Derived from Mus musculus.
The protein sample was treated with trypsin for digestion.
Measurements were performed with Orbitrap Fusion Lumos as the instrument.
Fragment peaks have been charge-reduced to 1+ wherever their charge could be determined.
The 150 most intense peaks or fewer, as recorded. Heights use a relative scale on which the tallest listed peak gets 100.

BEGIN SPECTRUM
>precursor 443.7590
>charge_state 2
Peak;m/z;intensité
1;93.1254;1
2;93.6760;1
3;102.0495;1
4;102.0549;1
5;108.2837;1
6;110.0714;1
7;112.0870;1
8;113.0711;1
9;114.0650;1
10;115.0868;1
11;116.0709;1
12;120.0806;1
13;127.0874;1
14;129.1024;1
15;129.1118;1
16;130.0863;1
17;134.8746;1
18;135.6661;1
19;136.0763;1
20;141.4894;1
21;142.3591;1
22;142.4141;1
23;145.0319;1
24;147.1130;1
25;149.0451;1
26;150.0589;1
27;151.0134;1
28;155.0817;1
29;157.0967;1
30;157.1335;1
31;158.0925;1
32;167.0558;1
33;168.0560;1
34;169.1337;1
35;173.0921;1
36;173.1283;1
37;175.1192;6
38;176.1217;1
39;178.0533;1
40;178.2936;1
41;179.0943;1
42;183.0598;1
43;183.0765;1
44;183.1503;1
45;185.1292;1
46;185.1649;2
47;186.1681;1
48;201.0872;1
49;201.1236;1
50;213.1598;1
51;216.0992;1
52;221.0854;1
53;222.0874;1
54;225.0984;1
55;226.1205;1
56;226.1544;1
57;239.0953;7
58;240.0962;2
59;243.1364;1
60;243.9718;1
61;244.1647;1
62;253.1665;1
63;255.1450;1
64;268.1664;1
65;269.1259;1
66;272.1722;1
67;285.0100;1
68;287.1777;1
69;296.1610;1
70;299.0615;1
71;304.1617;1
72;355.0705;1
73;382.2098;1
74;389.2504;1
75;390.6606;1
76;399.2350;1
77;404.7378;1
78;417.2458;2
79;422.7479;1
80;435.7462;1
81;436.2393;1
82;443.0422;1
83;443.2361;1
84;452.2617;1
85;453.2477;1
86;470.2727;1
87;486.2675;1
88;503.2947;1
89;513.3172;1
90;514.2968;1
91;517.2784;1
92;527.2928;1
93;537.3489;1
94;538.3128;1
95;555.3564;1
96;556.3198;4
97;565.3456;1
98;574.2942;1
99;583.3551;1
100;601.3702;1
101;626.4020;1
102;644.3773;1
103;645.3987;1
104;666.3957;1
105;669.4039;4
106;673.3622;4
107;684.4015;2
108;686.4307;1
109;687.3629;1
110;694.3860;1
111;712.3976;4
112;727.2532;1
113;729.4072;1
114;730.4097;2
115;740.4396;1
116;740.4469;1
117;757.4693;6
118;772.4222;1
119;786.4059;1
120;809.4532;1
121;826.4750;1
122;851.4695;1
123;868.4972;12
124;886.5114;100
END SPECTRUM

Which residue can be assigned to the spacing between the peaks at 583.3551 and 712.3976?
Taking the difference yields 129.0425, in agreement with glutamate (E), residue mass 129.0426.

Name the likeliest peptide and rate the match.
EAIRLER
Assignment confidence: very strong
Other candidates: none

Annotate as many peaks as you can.
102.0549 = a1+, 112.0870 = immonium R-NH3, 158.0925 = y1-NH3+, 173.0921 = a2+, 175.1192 = y1+, 176.1217 = y1+ M+1, 183.0765 = b2-H2O+, 201.0872 = b2+, 287.1777 = y4++, 296.1610 = b3-H2O+, 304.1617 = y2+, 399.2350 = y3-H2O+, 417.2458 = y3+, 452.2617 = b4-H2O+, 453.2477 = b4-NH3+, 470.2727 = b4+, 556.3198 = y4-NH3+, 565.3456 = b5-H2O+, 583.3551 = b5+, 669.4039 = y5-NH3+, 684.4015 = a6+, 686.4307 = y5+, 694.3860 = b6-H2O+, 712.3976 = b6+, 740.4396 = y6-NH3+, 757.4693 = y6+, 886.5114 = precursor+

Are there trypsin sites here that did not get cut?
1, namely after R4.

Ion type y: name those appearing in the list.
y1, y2, y3, y4, y5 and y6.

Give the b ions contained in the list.
b2, b4, b5 and b6.

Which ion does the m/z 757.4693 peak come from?
You are looking at y6+ at m/z 757.4693, which corresponds to the last 6 residues (AIRLER), charge 1+.